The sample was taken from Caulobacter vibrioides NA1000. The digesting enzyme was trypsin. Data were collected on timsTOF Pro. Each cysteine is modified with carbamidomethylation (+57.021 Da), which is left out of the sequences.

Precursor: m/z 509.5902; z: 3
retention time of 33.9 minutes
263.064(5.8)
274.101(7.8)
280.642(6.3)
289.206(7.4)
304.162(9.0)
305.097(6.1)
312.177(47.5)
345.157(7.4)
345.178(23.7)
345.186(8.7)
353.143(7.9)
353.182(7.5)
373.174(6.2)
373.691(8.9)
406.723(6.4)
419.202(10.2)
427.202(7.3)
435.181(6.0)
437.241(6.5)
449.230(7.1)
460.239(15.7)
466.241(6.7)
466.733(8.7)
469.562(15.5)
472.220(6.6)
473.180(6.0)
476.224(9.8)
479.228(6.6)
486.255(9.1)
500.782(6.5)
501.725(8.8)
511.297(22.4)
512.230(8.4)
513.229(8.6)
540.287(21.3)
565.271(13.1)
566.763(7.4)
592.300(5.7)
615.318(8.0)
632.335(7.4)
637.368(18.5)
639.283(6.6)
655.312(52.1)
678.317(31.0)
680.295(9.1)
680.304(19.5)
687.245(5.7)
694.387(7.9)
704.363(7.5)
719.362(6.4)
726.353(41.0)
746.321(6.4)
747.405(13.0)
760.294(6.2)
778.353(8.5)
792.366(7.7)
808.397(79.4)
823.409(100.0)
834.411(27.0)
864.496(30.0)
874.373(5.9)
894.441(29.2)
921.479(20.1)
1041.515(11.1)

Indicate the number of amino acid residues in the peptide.
The peptide is 14 residues long.

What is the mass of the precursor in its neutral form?
The m/z less the proton mass (1.00728), all multiplied by 3, is 1525.749 Da.

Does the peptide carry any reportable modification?
No reportable modification.

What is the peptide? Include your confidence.
LTDGVFAPADLDHR
Confidence: 0.99

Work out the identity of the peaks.
274.101 internal TDG, 312.177 y2, 373.174 internal TDGV, 427.202 y3, 486.255 b5, 512.230 internal PADLD, 540.287 y4, 615.318 b6-H2O, 655.312 y5, 704.363 b7, 726.353 y6, 823.409 y7, 894.441 y8, 1041.515 y9

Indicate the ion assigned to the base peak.
What appears at m/z 823.409 is y7, namely the last 7 residues (PADLDHR), charge 1+.

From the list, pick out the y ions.
y2, y3, y4, y5, y6, y7, y8 and y9.

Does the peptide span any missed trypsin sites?
No, none.

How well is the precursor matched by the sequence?
Error -2.4 ppm vs. calculated m/z 509.5914.